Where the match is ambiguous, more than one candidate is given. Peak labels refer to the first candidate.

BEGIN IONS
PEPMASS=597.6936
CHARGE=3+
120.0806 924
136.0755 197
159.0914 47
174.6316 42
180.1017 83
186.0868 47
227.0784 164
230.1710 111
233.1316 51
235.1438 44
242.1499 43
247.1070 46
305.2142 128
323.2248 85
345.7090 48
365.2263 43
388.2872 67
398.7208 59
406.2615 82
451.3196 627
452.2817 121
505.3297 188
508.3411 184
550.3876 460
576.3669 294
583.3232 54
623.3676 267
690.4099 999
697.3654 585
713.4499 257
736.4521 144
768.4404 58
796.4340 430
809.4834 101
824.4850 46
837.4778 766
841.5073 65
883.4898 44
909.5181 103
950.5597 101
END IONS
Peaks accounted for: 451.3196 is y1 +K(+304.21) | 550.3876 is y2 +V | 713.4499 is y3 +Y | 841.5073 is y4 +Q | 406.2615 is b1 +(+304.21)-T | 505.3297 is b2 +V | 576.3669 is b3 +A | 690.4099 is b4 +N | 837.4778 is b5 +F | 950.5597 is b6 +L | 824.4850 is y4-NH3 | 809.4834 is a5 | 186.0868 is internal AN | 242.1499 is internal LQ | 120.0806 is imm(F) | 136.0755 is imm(Y) | 305.2142 is whole tag
Best candidate: (+304.21)-TVANFLQYVK(+304.21)
Confidence in the match: very strong
Modifications: a TMTpro tag on the N-terminus and a TMTpro tag on K10 | Elemental formula: C72[13C]14H137N15[15N]4O21 | Mass error: +0.1 ppm | Share of listed intensity explained: 65% | Backbone bonds with an ion: 9 of 9 | Order not fixed by the main ion series: none

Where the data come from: The sample was digested using trypsin. Measured on Orbitrap Exploris 480. Charge deconvolution was applied to those fragments whose charge was readable.